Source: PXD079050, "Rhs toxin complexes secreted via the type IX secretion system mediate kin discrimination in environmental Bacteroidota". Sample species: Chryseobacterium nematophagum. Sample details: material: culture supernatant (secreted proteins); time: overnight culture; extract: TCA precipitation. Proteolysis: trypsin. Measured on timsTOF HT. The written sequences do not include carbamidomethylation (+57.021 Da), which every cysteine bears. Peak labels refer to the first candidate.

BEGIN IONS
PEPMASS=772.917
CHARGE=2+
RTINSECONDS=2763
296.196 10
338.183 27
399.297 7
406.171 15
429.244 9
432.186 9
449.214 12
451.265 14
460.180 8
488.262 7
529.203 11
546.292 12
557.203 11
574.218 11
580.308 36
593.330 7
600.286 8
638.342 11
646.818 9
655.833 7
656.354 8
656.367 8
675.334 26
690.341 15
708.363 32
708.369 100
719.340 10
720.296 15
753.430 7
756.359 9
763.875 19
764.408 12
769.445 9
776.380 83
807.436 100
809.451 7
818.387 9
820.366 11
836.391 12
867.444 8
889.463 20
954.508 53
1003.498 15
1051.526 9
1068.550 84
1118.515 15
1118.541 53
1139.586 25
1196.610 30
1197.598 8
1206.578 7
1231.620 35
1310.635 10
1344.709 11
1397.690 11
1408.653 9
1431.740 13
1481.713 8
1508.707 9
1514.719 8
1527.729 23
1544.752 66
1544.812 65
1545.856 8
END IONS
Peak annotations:
  296.20 b3-H2O+
  546.29 y5+
  656.37 b6+
  675.33 y6+
  764.41 precursor-NH3++
  769.45 b7+
  776.38 y7+
  889.46 y8+
  1003.50 y9+
  1118.54 y10+
  1231.62 y11+
  1344.71 y12+
  1431.74 y13+
Match: ISLLDNITEGENVK
Probability: 0.99
PTMs: none | Matched intensity: 23% | Protein: DUF3127 domain-containing protein (D1632_01910, A0A3M7LGI1) | Observed mass: 1543.819 Da | Order taken from the database: G10-K14
Further peaks fit a co-eluting peptide: FSNGANFVQELYR, 2+, precursor 772.88. Ions: y2+ 338.18, b4+ 406.17, y4+ 580.31, y5+ 708.37, y6+ 807.44, y7+ 954.51, y8+ 1068.55, y9+ 1139.59, y10+ 1196.61, y12+ 1397.69